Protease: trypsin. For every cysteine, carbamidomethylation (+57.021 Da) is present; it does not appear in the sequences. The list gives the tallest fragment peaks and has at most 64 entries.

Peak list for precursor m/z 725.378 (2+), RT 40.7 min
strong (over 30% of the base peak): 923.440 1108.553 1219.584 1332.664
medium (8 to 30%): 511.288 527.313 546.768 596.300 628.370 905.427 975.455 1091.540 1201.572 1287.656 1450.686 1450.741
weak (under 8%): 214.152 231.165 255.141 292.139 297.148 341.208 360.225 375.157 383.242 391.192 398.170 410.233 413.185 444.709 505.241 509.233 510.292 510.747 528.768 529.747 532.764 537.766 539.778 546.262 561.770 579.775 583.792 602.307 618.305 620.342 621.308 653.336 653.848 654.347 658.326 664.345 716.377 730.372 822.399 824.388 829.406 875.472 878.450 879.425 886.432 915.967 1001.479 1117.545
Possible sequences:
#1 YGLGSKDTTPAQIV (0.99)
PTMs: none | Calculated monoisotopic mass: 1448.7511 Da | Backbone bonds with an ion: 7 of 13 | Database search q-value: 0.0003 | Termini: one end was not made by the enzyme
Explained peaks:
ion	m/z
b12	1219.58
b13	1332.66
b9	923.44
b12-H2O	1201.57
y5	527.31
b9-H2O	905.43
y6	628.37
b11	1091.54
b8	822.40
int PAQI	410.23
y2	231.17
p-H2O++	716.38
y5-NH3	510.29
b13-NH3++	658.33
b10++	510.75
b11++	546.26
b11-NH3++	537.77
b4	391.19